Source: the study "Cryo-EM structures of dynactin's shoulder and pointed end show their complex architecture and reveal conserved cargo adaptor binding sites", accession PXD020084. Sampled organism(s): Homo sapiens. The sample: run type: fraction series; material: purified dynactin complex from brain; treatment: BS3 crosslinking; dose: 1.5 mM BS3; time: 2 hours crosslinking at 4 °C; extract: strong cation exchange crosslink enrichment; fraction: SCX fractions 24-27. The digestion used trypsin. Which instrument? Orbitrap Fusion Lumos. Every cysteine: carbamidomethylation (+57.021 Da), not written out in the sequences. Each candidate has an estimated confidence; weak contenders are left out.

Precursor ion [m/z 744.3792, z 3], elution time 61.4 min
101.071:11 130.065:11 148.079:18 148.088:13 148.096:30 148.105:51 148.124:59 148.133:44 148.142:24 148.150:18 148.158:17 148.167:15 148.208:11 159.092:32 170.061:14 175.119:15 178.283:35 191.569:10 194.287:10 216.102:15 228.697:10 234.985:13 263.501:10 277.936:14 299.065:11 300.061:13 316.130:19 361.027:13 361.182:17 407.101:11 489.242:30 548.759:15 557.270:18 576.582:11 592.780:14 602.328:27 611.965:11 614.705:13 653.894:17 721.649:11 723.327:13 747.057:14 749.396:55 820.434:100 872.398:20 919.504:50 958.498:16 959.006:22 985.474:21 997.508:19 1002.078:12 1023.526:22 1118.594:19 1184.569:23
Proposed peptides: {"WEAERAELQAQVAFLQGER": 0.99}
Monoisotopic mass: 2230.1131 Da
Precursor mass error: +1.2 ppm
Backbone bonds with an ion: 12 of 18
Organism: Homo sapiens
Neutral mass: 2230.116 Da
Residues the ladder does not order: W1-E2, A3-E7, G17-E18
Marked peaks:
- 175.119: y1
- 361.182: y3
- 489.242: y4
- 602.328: y5
- 749.396: y6
- 820.434: y7
- 919.504: y8
- 1118.594: y10
- 958.498: y17 2+
- 316.130: b2
- 872.398: b7
- 985.474: b8
- 557.270: b9 2+
- 1184.569: b10
- 592.780: b10 2+
- 548.759: b9-NH3 2+
- 101.071: Q immonium
- 159.092: W immonium
- 959.006: y17 2+ isotope